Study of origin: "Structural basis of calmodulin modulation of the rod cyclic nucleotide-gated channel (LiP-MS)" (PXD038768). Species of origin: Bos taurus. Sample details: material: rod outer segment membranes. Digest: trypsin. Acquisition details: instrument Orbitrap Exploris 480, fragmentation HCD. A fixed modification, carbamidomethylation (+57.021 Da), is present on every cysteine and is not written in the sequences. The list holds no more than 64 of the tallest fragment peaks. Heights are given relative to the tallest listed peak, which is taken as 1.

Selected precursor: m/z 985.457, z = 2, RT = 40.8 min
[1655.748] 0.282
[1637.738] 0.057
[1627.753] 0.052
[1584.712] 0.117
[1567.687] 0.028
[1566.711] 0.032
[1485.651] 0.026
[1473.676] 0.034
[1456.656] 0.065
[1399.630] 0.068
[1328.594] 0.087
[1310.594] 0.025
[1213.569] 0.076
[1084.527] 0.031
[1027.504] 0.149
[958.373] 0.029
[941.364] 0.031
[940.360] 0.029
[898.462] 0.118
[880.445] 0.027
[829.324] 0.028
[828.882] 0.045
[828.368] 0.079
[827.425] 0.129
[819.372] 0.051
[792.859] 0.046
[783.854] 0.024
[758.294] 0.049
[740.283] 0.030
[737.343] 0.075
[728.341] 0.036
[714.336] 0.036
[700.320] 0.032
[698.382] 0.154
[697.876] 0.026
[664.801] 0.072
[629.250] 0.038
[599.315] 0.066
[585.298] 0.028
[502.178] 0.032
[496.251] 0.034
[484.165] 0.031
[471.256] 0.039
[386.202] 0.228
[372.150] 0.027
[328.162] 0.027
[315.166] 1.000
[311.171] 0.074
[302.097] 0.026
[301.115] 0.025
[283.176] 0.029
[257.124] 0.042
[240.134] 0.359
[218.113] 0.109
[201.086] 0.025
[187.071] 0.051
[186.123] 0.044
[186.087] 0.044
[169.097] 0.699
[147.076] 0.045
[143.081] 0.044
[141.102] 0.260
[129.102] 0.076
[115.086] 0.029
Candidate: LGKGN(+0.98)QVEAEGEDAGQAPAAG (confidence 0.95)
Modifications: deamidation on N5 | Backbone bonds with an ion: 15 of 20 | Measured neutral mass: 1968.899 Da | Residues the ladder does not order: L1-N5, A20-G21
What each peak is:
- 115.086: internal-AA-CO
- 141.102: internal-AP-CO
- 143.081: internal-AA
- 147.076: y2
- 169.097: internal-AP
- 186.087: internal-GQ
- 186.123: internal-GK
- 187.071: internal-EG
- 201.086: internal-EA
- 218.113: y3
- 240.134: internal-APA
- 257.124: internal-AGQ
- 301.115: internal-GN(+0.98)Q
- 302.097: internal-GED
- 311.171: internal-APAA
- 315.166: y4
- 328.162: internal-AGQA
- 372.150: internal-DAGQ
- 386.202: y5
- 471.256: b5
- 599.315: b6
- 664.801: b13²⁺
- 698.382: b7
- 700.320: b14²⁺
- 783.854: b16-H2O²⁺
- 792.859: b16²⁺
- 819.372: b17-H2O²⁺
- 827.425: b8
- 880.445: b9-H2O
- 898.462: b9
- 1027.504: b10
- 1084.527: b11
- 1213.569: b12
- 1310.594: b13-H2O
- 1328.594: b13
- 1399.630: b14
- 1456.656: b15
- 1566.711: b16-H2O
- 1567.687: b16-NH3
- 1584.712: b16
- 1627.753: a17
- 1637.738: b17-H2O
- 1655.748: b17